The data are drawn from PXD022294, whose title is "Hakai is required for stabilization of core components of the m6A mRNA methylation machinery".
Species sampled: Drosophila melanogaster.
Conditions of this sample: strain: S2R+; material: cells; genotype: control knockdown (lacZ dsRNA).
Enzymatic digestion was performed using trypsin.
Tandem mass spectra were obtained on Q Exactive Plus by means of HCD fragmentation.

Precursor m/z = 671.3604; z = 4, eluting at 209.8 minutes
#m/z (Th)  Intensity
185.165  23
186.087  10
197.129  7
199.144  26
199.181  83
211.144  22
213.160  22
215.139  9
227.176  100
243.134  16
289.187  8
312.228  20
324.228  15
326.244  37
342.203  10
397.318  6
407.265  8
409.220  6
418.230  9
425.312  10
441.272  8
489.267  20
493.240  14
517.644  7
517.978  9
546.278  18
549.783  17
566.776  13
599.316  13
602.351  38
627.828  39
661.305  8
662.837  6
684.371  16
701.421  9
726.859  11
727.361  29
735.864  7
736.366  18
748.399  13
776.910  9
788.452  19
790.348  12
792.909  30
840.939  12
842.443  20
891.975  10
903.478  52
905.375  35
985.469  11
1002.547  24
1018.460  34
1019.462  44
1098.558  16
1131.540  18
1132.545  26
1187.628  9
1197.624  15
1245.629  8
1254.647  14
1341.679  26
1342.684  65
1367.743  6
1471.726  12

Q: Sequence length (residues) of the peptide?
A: The peptide has 25 residues.

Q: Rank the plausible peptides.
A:
  KHQVFESELVGIQGQVDSVLAEAAK, 99%

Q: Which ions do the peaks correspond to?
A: y3 = 289.187; internal-ELV = 342.203; y4 = 418.230; y5 = 489.267; b8(2+) = 493.240; b9(2+) = 549.783; b10(2+) = 599.316; y6 = 602.351; b11(2+) = 627.828; b12(2+) = 684.371; y7 = 701.421; b13(2+) = 748.399; b14(2+) = 776.910; y8 = 788.452; b15(2+) = 840.939; y9 = 903.478; b8 = 985.469; y10 = 1002.547; b9 = 1098.558; y12 = 1187.628; b10 = 1197.624; b11 = 1254.647; b12 = 1367.743
Probable second peptide in the scan: ILVVIEPLLIDEDHYAR (3+, m/z 670.04): b2 = 227.176; b3 = 326.244; y3 = 409.220; b4 = 425.312; y4 = 546.278; y5 = 661.305; y6 = 790.348; y7 = 905.375; y8 = 1018.460; y9 = 1131.540; y11 = 1341.679